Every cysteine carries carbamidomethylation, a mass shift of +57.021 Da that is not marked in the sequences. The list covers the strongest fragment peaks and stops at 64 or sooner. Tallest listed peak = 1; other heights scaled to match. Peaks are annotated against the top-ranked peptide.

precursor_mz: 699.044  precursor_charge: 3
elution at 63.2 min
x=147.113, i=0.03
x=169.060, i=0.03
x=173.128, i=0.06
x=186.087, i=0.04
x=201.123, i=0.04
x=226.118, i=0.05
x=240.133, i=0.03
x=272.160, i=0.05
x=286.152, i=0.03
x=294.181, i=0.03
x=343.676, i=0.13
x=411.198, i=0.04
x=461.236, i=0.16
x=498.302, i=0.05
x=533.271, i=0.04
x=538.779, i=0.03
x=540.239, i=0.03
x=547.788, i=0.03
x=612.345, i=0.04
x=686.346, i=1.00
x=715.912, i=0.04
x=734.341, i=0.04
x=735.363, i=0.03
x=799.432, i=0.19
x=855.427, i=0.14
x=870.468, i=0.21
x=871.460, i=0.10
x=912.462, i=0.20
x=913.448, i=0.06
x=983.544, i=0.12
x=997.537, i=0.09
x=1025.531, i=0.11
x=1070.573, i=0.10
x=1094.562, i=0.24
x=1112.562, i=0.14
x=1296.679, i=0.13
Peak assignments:
- 147.113: y1
- 173.128: int LS-28
- 186.087: int QG
- 201.123: int LS
- 226.118: int PQ
- 272.160: int SLA
- 286.152: b2
- 343.676: y6^2+
- 411.198: int PQGQ
- 461.236: y4
- 498.302: b4
- 540.239: int PQGQE
- 547.788: b10-18^2+
- 612.345: b5
- 686.346: y6
- 799.432: y7
- 855.427: b7
- 870.468: y8
- 912.462: b8
- 983.544: y9
- 997.537: a9
- 1025.531: b9
- 1070.573: y10
- 1094.562: b10-18
- 1112.562: b10
- 1296.679: b12
Top hit: ERLVNQDGLSLALPQGQEK (high, 99%)
Mods: none
Elemental formula: C89H151N27O31
Calculated mass: 2094.1069 Da
Share of listed intensity explained: 89%
Bond coverage: 12 of 18
From protein: Sn-glycerol-3-phosphate ABC transporter ATP-binding protein UgpC (ugpC, A0AAX1K3J9)
Position in protein: 261-279
Taxon: Streptococcus mutans
Stretches of unproven order: E1-R2, L3-V4, Q6-D7, P14-Q15, G16-E18

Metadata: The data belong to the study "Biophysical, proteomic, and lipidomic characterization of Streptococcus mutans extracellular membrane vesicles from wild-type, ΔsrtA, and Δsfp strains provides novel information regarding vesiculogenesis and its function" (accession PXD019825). The sample was sourced from Streptococcus mutans serotype C. Sample conditions: material: cytoplasmic membrane; medium: Terleckyj defined medium; genotype: sfp deletion. Cleavage enzyme: trypsin. The measurements were made on Q Exactive HF.